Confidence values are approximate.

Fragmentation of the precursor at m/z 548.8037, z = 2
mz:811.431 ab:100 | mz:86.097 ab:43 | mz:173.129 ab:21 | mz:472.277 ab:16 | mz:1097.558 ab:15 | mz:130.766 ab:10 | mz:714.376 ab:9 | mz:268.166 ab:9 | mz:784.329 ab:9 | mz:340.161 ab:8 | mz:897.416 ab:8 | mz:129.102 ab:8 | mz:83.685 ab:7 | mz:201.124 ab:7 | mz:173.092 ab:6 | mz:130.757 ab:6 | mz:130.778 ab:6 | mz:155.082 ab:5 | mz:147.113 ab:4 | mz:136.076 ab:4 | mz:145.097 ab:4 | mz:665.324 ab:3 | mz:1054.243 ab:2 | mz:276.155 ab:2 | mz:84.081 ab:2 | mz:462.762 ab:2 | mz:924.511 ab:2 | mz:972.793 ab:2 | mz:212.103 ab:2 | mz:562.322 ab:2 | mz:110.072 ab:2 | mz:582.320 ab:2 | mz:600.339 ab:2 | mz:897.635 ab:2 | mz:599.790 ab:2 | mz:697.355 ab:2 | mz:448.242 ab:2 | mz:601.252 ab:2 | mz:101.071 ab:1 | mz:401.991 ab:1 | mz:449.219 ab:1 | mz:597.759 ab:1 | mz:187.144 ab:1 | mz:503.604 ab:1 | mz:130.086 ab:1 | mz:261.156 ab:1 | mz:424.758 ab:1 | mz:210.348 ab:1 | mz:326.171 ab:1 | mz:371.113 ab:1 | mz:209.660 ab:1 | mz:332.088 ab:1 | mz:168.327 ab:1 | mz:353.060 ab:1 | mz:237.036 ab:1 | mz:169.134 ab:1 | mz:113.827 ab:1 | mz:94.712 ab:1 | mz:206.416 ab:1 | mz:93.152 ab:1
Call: ATLPNQPVEK
Confidence in the match: 99%
Runners-up: none found
Modifications: none; Monoisotopic mass: 1095.5924 Da; Explained intensity: 64%; Bonds covered: 7 of 9; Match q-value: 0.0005; Species: Homo sapiens; Precursor neutral mass: 1095.593 Da; Residues whose order the peaks leave open: A1-T2, P7-V8
Matched peaks: 84.081 immonium K-NH3, 86.097 immonium L/I, 101.071 immonium Q, 129.102 y1-H2O, 130.086 y1-NH3, 145.097 a2, 147.113 y1, 155.082 b2-H2O, 173.092 b2, 212.103 int. PN, 268.166 b3-H2O, 276.155 y2, 326.171 int. PVE, 340.161 int. PNQ, 462.762 y8²⁺, 472.277 y4, 582.320 y5-H2O, 600.339 y5, 665.324 int. PNQPVE, 697.355 y6-NH3, 714.376 y6, 811.431 y7, 924.511 y8

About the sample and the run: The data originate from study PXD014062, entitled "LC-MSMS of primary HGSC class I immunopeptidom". Sample from Homo sapiens. Tumor homogenized in CHAPS lysis buffer; MHC class I peptides immunoprecipitated with W6/32 antibody beads, dried; nano-LC C18 56-min gradient on Q Exactive HF, data-dependent top-20 MS/MS. Proteolytic digestion was not part of the sample preparation. Recorded on Q Exactive HF.